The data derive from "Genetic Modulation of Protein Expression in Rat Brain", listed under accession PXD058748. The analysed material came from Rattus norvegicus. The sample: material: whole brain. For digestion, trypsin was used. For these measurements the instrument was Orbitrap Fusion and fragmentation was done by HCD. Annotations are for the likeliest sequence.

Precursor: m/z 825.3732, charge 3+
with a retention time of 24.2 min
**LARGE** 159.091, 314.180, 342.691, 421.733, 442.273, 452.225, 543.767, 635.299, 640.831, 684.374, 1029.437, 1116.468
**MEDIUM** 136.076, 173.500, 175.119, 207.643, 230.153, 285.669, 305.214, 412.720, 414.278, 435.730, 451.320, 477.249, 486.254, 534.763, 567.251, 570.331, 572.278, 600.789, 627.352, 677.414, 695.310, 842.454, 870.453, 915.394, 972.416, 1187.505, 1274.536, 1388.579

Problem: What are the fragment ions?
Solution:
mz,ion
175.119,y1 +R
452.225,y4 +GGY
567.251,y5 +D
695.310,y6 +Q
915.394,y8 +GY
972.416,y9 +G
1029.437,y10 +G
1116.468,y11 +S
1187.505,y12 +A
1274.536,y13 +S
1388.579,y15 +GG
442.273,b1 +[TMTpro]-H
570.331,b2 +Q
285.669,b2++
627.352,b3 +G
314.180,b3++
684.374,b4 +G
342.691,b4++
870.453,b5 +W
435.730,b5++
486.254,b6++ +T
543.767,b7++ +D
572.278,b8++ +G
600.789,b9++ +G
477.249,b6-H2O++
534.763,b7-H2O++
635.299,b10-H2O++
414.278,a1
842.454,a5
136.076,immonium Y
159.091,immonium W
305.214,cleaved tag

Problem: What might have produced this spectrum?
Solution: {"[TMTpro]-HQGGWTDGGSASGGGYQDGGYR": 0.99}

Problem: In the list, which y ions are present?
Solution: y1, y4, y5, y6, y8, y9, y10, y11, y12, y13 and y15.

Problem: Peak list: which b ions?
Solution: b1, b2, b3, b4, b5, b6, b7, b8 and b9.

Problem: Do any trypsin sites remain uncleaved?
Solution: No missed sites.

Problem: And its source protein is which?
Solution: Protein FAM98A (Fam98a, Q5FWT1), residues 378 to 399.